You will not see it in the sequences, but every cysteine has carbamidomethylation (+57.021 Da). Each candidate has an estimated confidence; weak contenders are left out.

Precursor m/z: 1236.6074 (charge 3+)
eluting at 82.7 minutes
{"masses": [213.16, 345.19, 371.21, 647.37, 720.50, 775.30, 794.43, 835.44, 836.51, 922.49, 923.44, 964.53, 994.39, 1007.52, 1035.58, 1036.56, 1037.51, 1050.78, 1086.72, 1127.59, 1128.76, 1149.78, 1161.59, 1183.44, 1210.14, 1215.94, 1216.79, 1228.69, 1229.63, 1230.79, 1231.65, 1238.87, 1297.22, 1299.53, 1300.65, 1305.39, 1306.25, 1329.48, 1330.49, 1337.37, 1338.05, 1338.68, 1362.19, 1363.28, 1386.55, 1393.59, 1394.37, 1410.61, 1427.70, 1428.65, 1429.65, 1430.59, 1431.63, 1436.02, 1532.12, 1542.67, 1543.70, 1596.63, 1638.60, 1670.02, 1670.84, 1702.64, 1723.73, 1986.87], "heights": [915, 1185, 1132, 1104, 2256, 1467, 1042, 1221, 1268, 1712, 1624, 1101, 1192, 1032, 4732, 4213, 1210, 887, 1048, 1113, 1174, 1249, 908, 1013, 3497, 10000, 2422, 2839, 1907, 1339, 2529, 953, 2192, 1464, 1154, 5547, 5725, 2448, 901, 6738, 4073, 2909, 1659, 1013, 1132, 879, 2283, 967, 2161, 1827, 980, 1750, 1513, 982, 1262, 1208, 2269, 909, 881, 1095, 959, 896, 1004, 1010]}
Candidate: KIEFEQFLPMM[Oxidation]QAISNNKDQATYEDFVEGLR
Certainty: 0.45
Also possible: KIEFEQFLPM[Oxidation]MQAISNNKDQATYEDFVEGLR, 0.45
Positional isomers that this scan does not fully resolve.
Protein match: Myosin light chain 1/3, skeletal muscle isoform (MYL1, P05976) | Taxon: Homo sapiens | Measured neutral mass: 3706.800 Da
Fragment matches, assuming the first: 345.19 -> y3, 720.50 -> y6, 835.44 -> y7, 964.53 -> y8, 1127.59 -> y9, 1228.69 -> y10, 1299.53 -> y11, 1427.70 -> y12, 1542.67 -> y13, 1670.84 -> y14, 1149.78 -> y20²⁺, 1337.37 -> y23²⁺, 371.21 -> b3, 647.37 -> b5, 775.30 -> b6, 922.49 -> b7, 1035.58 -> b8, 1410.61 -> b11, 1231.65 -> b21-H2O²⁺, 1393.59 -> y24²⁺ or b11-NH3, 1229.63 -> y10 isotope, 1300.65 -> y11 isotope, 1428.65 -> y12 isotope

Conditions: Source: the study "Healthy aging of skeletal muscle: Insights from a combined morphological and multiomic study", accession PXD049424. Taxonomy: Homo sapiens. Sample conditions: material: skeletal muscle biopsy; clinical group: healthy (no neuromuscular disorder); extract: whole tissue protein lysate, tryptic digest. The enzyme used for digestion was trypsin. Acquisition: HCD on Orbitrap Fusion Lumos. Fragments were measured at unit resolution, so match them within 0.5 m/z.